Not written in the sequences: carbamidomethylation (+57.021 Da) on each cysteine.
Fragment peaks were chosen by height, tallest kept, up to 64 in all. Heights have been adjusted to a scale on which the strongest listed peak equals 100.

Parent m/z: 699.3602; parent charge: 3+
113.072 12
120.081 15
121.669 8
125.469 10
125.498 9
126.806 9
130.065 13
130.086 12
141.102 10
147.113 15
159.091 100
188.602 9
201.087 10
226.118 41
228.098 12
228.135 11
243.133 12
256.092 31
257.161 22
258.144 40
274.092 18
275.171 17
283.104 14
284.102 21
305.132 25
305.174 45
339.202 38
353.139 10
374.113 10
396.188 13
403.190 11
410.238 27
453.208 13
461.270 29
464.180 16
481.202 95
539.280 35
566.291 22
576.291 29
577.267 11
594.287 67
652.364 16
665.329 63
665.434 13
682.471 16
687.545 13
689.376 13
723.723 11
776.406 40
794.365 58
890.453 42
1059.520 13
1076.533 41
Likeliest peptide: [Delta:H(2)C(2)]-NDPQLAELIWNSLDSVQK
Conf.: probable
Mods: an acetaldehyde adduct on the N-terminus; Error: +0.1 ppm; Explained intensity: 77%; Bond coverage: 14 of 17; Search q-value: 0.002; Observed mass: 2095.059 Da; Order not shown by the fragments: N1-D2, S15-V16
Peak annotations: 159.091 (immonium W), 481.202 (b4), 594.287 (b5), 665.329 (b6), 794.365 (b7), 890.453 (y8), 1076.533 (y9), 226.118 (internal-PQ), 258.144 (y2-17), 776.406 (y7), 339.202 (internal-PQL), 539.280 (internal-PQLAE), 256.092 (b2), 461.270 (y4), 576.291 (y5), 410.238 (internal-PQLA), 566.291 (a5), 257.161 (y2-18), 275.171 (y2), 464.180 (b4-17), 652.364 (internal-PQLAEL), 147.113 (y1), 689.376 (y6), 453.208 (a4), 243.133 (internal-EL), 228.098 (a2), 113.072 (a1), 130.086 (y1-17), 228.135 (internal-VQ), 577.267 (b5-17), 201.087 (internal-AE), 353.139 (b3)

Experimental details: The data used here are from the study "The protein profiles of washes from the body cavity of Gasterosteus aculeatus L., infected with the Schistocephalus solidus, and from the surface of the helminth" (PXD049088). Species listed for the study: Gasterosteus aculeatus and Schistocephalus solidus. Sample conditions: setting: wild-caught, freshwater lake. Proteins were cut into peptides with trypsin. Instrument of acquisition: Q Exactive HF-X.